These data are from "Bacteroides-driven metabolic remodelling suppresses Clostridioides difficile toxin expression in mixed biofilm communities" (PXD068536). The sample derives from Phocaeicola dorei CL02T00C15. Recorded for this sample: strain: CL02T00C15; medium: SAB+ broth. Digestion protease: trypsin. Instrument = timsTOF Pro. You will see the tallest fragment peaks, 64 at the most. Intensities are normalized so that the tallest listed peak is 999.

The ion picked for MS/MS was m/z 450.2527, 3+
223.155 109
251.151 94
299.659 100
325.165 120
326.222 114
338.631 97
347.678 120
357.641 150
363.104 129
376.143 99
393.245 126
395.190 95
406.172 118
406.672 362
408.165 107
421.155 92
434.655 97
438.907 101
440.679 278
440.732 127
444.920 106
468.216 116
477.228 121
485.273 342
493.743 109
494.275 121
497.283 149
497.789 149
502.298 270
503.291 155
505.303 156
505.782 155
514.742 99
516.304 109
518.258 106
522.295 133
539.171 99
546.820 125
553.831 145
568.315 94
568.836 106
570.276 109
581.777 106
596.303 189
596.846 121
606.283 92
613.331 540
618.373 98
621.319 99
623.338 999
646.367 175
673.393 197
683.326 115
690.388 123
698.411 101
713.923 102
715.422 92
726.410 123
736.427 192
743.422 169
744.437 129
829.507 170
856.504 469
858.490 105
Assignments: 393.245 = y(3) +FVK; 522.295 = y(4) +E; 623.338 = y(5) +T; 736.427 = y(6) +L; 485.273 = b(4); 613.331 = b(5) +Q; 726.410 = b(6) +L; 596.303 = b(5)-NH3
First choice: KQLDQLTEFVK (99%)
Modifications: none | Mass error: -2.6 ppm | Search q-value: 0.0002